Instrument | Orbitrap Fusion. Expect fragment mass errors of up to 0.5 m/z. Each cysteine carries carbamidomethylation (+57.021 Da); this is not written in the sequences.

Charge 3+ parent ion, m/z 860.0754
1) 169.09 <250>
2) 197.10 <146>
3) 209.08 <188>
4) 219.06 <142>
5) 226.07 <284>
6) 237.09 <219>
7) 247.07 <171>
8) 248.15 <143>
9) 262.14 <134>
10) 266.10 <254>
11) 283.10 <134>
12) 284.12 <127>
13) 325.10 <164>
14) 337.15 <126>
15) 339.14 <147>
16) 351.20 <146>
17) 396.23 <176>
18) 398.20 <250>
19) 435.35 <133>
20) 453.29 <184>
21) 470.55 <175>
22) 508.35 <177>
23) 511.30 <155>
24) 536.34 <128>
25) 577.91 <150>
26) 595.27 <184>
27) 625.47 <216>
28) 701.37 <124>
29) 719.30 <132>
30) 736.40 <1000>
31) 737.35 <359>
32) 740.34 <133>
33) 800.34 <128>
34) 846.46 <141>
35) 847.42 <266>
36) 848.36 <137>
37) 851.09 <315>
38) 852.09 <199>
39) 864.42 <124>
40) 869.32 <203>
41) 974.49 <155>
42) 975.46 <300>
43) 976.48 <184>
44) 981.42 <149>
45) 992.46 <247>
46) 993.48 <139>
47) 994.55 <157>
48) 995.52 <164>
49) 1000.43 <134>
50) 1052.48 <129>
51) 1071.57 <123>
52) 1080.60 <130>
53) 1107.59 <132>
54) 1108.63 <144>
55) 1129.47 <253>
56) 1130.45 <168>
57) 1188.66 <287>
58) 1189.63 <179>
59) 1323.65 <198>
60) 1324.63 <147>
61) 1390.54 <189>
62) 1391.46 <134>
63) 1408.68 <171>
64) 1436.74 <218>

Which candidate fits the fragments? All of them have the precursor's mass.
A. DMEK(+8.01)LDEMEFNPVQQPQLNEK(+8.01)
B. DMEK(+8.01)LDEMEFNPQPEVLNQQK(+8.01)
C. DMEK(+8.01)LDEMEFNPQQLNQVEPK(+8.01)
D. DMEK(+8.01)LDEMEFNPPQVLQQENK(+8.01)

A, that is, DMEK(+8.01)LDEMEFNPVQQPQLNEK(+8.01).

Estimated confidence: 0.99
Fragment annotation: y2 = 284.12; y3 = 398.20; y4 = 511.30; y6 = 736.40; y7 = 864.42; y8 = 992.46; y10 = 1188.66; b2 = 247.07; b6 = 740.34; b7 = 869.32; b7^2+ = 435.35; b8 = 1000.43; b9 = 1129.47; b11 = 1390.54; y7-NH3 = 847.42; y8-H2O = 974.49; y8-NH3 = 975.46; a2 = 219.06; y7-H2O or y14-H2O^2+ = 846.46; y6 isotope = 737.35; y7-NH3 isotope = 848.36; y8-NH3 isotope = 976.48; y8 isotope = 993.48; b9 isotope = 1130.45; y10 isotope = 1189.63; b11 isotope = 1391.46